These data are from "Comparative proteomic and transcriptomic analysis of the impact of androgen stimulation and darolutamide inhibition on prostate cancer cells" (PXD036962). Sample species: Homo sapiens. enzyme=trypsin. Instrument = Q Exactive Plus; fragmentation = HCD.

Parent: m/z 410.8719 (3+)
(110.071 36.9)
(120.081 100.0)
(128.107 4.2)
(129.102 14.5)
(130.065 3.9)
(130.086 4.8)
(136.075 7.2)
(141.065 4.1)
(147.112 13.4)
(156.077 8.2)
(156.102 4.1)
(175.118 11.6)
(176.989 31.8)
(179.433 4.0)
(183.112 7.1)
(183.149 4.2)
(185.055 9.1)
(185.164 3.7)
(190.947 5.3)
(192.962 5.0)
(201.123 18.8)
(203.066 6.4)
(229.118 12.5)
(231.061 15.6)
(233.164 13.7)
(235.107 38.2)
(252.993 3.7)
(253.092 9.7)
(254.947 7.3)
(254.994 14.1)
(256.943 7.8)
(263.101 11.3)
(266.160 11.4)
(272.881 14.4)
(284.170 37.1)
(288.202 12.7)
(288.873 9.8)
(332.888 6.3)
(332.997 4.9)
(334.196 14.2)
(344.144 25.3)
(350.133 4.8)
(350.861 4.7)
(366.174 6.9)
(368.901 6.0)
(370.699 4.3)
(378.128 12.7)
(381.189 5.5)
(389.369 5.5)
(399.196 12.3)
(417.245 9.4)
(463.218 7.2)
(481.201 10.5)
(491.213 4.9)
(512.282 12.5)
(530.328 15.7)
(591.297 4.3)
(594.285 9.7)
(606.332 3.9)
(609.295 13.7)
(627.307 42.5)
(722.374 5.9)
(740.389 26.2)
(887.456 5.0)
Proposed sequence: LDDFLDLN(deam)HK, 99%
Molecular formula: C55H83N13O19 | Precursor error: +0.9 ppm | Backbone bonds with an ion: 8 of 9 | From protein: Ubiquitin-like domain-containing CTD phosphatase 1 (UBLCP1, Q8WVY7) | Protein positions: 297-306 | Precursor neutral mass: 1229.594 Da | Residues whose order the peaks leave open: L1-D2
Ion assignments:
120.081 → imm. F
627.307 → y5
235.107 → int. DF-CO
284.170 → y2
110.071 → imm. H
740.389 → y6
344.144 → b3
201.123 → a2
231.061 → int. DD
129.102 → y1-H2O
609.295 → y5-H2O
147.112 → y1
378.128 → int. DDF
512.282 → y4
229.118 → b2
399.196 → y3
266.160 → y2-H2O
263.101 → int. DF
481.201 → int. DLN(deam)H
253.092 → int. N(deam)H
463.218 → a4
366.174 → int. LN(deam)H
203.066 → int. DD-CO
722.374 → y6-H2O
381.189 → y3-H2O
887.456 → y7
491.213 → b4
130.086 → y1-NH3
370.699 → y6^2